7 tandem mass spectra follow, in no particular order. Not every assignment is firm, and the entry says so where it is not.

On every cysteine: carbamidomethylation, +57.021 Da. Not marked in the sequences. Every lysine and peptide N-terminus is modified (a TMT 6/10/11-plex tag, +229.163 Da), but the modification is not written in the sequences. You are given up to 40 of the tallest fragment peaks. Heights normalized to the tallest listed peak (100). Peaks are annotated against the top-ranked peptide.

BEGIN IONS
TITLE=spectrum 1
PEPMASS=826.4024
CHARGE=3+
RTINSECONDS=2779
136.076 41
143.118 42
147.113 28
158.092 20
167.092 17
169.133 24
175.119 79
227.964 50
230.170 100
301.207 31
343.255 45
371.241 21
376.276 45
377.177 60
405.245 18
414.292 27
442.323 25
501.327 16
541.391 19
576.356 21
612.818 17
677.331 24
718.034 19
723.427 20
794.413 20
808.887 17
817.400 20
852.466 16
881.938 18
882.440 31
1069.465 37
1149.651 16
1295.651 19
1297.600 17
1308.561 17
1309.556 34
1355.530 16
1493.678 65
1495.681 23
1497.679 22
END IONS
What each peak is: 175.119 y1 +R | 405.245 y4²⁺ +YNK | 612.818 y8²⁺ | 1295.651 y9 +A | 677.331 b5 | 1069.465 b8 +YND | 158.092 y1-NH3 | 136.076 Y immonium | 230.170 intact tag
Suggested sequence: TDSGSYNDIAGQDDYNKR
Conf.: probable
Next best: none

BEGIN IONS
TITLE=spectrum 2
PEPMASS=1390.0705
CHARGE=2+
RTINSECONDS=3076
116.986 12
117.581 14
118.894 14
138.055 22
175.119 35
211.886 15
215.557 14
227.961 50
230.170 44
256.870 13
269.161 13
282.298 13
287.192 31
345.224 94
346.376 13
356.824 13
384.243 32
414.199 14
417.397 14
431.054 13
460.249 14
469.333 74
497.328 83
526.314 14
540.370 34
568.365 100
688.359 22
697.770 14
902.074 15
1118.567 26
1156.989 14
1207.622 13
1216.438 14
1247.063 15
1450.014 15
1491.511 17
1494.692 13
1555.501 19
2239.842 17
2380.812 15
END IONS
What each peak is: none
Suggested sequence: none found

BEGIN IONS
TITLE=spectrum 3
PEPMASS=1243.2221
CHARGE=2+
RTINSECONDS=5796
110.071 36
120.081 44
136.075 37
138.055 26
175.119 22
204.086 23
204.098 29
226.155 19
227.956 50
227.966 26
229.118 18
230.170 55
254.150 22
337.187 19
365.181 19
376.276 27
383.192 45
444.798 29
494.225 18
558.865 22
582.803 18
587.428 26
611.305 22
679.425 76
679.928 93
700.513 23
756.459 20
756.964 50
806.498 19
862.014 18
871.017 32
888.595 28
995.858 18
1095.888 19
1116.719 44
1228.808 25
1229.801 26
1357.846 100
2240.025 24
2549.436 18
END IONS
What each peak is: none
Suggested sequence: no peptide assigned

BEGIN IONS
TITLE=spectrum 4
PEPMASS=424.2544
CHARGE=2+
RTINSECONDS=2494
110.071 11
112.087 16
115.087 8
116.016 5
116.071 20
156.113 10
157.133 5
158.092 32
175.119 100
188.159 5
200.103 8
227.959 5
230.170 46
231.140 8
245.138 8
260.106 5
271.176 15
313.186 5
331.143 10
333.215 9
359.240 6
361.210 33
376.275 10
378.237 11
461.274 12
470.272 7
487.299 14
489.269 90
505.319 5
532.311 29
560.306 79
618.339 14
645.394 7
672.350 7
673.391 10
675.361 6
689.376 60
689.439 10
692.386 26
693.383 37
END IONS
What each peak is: none
Suggested sequence: unassigned

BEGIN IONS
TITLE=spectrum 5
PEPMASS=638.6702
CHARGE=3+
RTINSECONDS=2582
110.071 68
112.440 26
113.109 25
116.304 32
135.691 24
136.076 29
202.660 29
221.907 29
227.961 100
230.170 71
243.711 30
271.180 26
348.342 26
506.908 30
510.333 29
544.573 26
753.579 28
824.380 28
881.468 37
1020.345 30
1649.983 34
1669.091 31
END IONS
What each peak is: none
Suggested sequence: no confident match

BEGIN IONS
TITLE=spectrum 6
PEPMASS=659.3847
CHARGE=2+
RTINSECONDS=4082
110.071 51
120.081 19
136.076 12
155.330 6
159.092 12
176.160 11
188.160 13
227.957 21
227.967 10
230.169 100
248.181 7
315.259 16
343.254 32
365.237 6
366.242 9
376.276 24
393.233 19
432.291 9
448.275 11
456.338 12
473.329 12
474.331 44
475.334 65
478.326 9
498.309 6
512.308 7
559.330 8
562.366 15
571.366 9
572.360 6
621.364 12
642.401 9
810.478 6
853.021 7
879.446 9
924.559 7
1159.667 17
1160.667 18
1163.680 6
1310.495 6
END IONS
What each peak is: 376.276 y1 +K | 473.329 y2 +P | 343.254 b1 +I | 456.338 b2 +L | 571.366 b3 +D | 315.259 a1 | 230.169 intact tag
Suggested sequence: ILDCNPK
Conf.: uncertain
Next best: none

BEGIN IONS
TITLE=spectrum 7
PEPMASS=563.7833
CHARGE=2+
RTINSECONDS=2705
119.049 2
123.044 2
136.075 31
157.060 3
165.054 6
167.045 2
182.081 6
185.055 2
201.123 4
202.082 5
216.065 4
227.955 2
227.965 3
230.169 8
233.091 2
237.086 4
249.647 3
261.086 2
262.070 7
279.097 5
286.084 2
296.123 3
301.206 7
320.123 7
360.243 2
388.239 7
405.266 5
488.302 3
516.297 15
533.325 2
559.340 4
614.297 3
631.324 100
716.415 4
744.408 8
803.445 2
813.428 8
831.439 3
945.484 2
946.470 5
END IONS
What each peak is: none
Suggested sequence: none found

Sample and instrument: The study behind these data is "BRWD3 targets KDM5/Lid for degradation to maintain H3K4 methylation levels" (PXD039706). The sample originates from Drosophila melanogaster. Recorded for this sample: material: embryos; time: 18-24 h after egg laying; extract: anti-HA immunoprecipitation; mixed conditions: BRWD3-HA IP and Oregon-R control IP, 3 replicates each. enzyme=trypsin. MS instrument: Orbitrap Fusion | fragmentation: HCD.